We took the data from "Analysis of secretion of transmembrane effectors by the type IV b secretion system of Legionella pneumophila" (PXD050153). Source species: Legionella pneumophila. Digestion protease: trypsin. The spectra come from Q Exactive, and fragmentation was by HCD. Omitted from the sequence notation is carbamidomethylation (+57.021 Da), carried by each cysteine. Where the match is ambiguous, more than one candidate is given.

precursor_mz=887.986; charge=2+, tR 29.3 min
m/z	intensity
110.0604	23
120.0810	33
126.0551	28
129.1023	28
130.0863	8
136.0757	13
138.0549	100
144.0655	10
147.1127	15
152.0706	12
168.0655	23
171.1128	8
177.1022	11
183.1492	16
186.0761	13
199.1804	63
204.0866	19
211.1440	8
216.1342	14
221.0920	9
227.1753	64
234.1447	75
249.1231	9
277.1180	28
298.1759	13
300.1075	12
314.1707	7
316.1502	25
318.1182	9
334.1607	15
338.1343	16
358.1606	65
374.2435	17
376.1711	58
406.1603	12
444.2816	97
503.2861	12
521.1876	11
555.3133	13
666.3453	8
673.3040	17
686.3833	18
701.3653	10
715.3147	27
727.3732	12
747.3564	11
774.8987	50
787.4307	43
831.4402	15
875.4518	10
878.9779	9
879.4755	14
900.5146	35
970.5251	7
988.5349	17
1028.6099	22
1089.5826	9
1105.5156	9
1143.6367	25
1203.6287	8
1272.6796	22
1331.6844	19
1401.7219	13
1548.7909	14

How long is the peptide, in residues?
15 residues in total.

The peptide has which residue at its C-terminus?
Lysine [K].

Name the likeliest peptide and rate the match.
LLFEEDKLTNQPISK
ID confidence: high, 99%

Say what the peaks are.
{"imm F": 120.08, "y1-H2O": 129.10, "y1-NH3": 130.09, "y1": 147.11, "int. PI-CO": 183.15, "a2": 199.18, "int. PI": 211.14, "y2-H2O": 216.13, "b2": 227.18, "y2": 234.14, "int. FE-CO": 249.12, "int. FE": 277.12, "int. PIS": 298.18, "b3": 374.24, "int. FEE": 406.16, "y4": 444.28, "b4": 503.29, "int. FEED": 521.19, "y5-NH3": 555.31, "b11++": 666.35, "y6": 686.38, "y12++": 701.37, "b6": 747.36, "y13++": 774.90, "y7": 787.43, "y14++": 831.44, "b7": 875.45, "precursor-H2O++": 878.98, "precursor-NH3++": 879.48, "y8": 900.51, "b8-H2O": 970.53, "b8": 988.53, "y9": 1028.61, "b9": 1089.58, "y10": 1143.64, "b10": 1203.63, "y11": 1272.68, "b11": 1331.68, "y12": 1401.72, "y13": 1548.79}

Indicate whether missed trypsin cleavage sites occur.
n = 1; after K7.

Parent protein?
Dot/Icm T4SS effector RavN (ravN, A0AAN5PLA0), residues 70 to 84 (other genes whose proteins hold it: 3).

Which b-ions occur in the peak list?
b2, b3, b4, b6, b7, b8, b9, b10 and b11.